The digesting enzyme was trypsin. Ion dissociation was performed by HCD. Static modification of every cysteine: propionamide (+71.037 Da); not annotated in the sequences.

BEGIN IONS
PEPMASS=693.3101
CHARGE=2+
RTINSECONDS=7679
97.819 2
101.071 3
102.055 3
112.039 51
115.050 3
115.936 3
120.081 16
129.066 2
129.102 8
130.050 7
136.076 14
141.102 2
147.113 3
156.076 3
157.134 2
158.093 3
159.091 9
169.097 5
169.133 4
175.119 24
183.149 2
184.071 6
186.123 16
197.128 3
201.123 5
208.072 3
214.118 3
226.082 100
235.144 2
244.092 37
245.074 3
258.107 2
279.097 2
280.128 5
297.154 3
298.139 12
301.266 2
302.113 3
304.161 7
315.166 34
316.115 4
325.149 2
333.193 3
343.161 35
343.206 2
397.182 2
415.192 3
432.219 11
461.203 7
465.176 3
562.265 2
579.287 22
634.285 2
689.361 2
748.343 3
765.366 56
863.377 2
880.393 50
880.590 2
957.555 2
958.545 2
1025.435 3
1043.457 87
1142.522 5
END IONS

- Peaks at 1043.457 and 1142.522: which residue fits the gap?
  The distance between the peaks is 99.065, which fits the residue mass of valine (V), 99.068.

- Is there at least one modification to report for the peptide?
  Yes, the following: acetylation on the N-terminus.

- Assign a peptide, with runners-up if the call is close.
  [Acetyl]-SNVYDWFQER [very high]

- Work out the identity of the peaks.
  175.119 y1 | 304.161 y2 | 432.219 y3 | 579.287 y4 | 765.366 y5 | 880.393 y6 | 1043.457 y7 | 1142.522 y8 | 130.050 b1 | 244.092 b2 | 343.161 b3 | 158.093 y1-NH3 | 415.192 y3-NH3 | 562.265 y4-NH3 | 748.343 y5-NH3 | 226.082 b2-H2O | 325.149 b3-H2O | 102.055 a1 | 315.166 a3 | 186.123 NV-CO internal | 214.118 NV internal | 258.107 QE internal | 279.097 YD internal | 302.113 DW internal | 465.176 YDW internal | 101.071 imm. Q | 120.081 imm. F | 136.076 imm. Y | 159.091 imm. W

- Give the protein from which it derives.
  Cytochrome b6 (petB, G9FI88, Phaeocystis antarctica), residues 2 to 11.

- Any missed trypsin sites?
  Zero.